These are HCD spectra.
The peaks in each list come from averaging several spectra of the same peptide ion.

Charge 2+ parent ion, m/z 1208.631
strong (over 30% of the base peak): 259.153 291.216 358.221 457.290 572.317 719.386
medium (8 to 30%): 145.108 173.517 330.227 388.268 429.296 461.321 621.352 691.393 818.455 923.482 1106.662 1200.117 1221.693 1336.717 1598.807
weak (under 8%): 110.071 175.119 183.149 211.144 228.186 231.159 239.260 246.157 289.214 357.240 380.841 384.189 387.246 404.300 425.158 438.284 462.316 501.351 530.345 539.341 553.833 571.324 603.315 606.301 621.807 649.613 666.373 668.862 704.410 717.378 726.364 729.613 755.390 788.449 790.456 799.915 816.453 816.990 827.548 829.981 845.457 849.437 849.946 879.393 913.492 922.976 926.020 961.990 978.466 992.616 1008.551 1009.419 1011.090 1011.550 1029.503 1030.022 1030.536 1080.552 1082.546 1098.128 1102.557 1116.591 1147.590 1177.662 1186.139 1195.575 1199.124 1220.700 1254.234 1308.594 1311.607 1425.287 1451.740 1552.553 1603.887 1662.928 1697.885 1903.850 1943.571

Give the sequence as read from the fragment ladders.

The precursor appears at m/z 1208.631 with charge 2+; its neutral mass is 2415.247 Da.

y series from the C-terminal end, starting value H2O + H+ (19.018):
y1 291.216: +272.198 = K(+144.10)
y2 404.300: +113.084 = L/I
y3 461.321: +57.021 = G
y(n) 621.352: +160.031 = a gap that may be C + G (this step gives no order)
y(n) 992.616: +371.264 = a gap that may be K(+144.10) + V (this step gives no order)
y(n) 1106.662: +114.046 = N
y(n) 1221.693: +115.031 = D
y(n) 1336.717: +115.024 = D
y(n) 1451.740: +115.023 = D
y(n) 1598.807: +147.067 = F
y(n) 1697.885: +99.078 = V
Beyond the last y ion, up to the whole peptide (MH+): 718.37 = a stretch of undetermined residues

b series from the N-terminal end, starting value H+ (1.007):
b1 259.153: +258.146 = N with the terminal +144.10
b2 358.221: +99.068 = V
b3 457.290: +99.069 = V
b4 572.317: +115.027 = D
b5 719.386: +147.069 = F
b6 818.455: +99.069 = V
b8 1080.552: +262.097 = a gap that may be D + F, or M + M (this step gives no order)
b9 1195.575: +115.023 = D

Sequence with mass gaps: [iTRAQ4plex]-NVVDFVFDDDN<gap 371.264><gap 160.031>GLK[iTRAQ4plex]. L is written for L/I.

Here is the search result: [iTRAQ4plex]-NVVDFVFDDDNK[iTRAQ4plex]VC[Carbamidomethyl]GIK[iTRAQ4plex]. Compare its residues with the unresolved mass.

371.264 Da is K[iTRAQ4plex]V, whose residues add up to 371.265.
160.031 Da is C[Carbamidomethyl], whose residues add up to 160.031.
Total: 2415.247 Da calculated, 2415.247 Da from the precursor.

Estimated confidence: confident
Explained peaks: 291.216 = y(1), 404.300 = y(2), 461.321 = y(3), 621.352 = y(4), 992.616 = y(6), 1106.662 = y(7), 1221.693 = y(8), 1336.717 = y(9), 668.862 = y(9)++, 1451.740 = y(10), 1598.807 = y(11), 799.915 = y(11)++, 1697.885 = y(12), 849.437 = y(12)++, 922.976 = y(13)++, 1030.022 = y(15)++, 259.153 = b(1), 358.221 = b(2), 457.290 = b(3), 572.317 = b(4), 719.386 = b(5), 818.455 = b(6), 1080.552 = b(8), 1195.575 = b(9), 231.159 = a(1), 330.227 = a(2), 429.296 = a(3), 691.393 = a(5), 790.456 = a(6), 1200.117 = precursor-NH3++, 387.246 = int NK[iTRAQ4plex], 145.108 = whole tag, 462.316 = y(3) 13C, 849.946 = y(12)++ 13C, 923.482 = y(13)++ 13C, 1030.536 = y(15)++ 13C